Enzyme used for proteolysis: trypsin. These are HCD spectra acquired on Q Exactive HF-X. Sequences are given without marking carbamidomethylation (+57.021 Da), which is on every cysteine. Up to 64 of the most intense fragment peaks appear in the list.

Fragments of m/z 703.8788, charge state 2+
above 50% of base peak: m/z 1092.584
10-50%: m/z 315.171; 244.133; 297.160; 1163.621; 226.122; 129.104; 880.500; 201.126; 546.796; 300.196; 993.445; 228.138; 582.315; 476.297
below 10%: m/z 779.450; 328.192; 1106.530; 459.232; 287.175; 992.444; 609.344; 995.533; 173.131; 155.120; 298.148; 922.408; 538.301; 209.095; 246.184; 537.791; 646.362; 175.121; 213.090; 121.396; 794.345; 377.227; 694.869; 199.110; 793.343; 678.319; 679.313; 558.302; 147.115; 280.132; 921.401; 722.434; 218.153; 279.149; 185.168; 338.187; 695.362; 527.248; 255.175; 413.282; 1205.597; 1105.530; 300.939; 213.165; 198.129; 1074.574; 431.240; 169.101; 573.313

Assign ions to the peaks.
169.101 → int AP
175.121 → y1
213.090 → int PD
226.122 → b2-H2O
244.133 → b2
287.175 → a3
297.160 → b3-H2O
315.171 → b3
338.187 → y2
527.248 → b5
537.791 → y10-H2O²⁺
538.301 → y4
546.796 → y10²⁺
573.313 → y11-H2O²⁺
582.315 → y11²⁺
609.344 → y5
646.362 → y12²⁺
694.869 → p-H2O²⁺
695.362 → p-NH3²⁺
722.434 → y6
779.450 → y7
880.500 → y8
995.533 → y9
1074.574 → y10-H2O
1092.584 → y10
1163.621 → y11

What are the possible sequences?
DKAPDTGLATVYR, probability 0.99
Probable co-eluting peptide: SLVIAQDSADETR, 2+, precursor 702.86. Ions: b2 201.126, b3 300.196, b4 413.282, y6 678.319, y7 793.343, y8 921.401, y9 992.444, y10 1105.530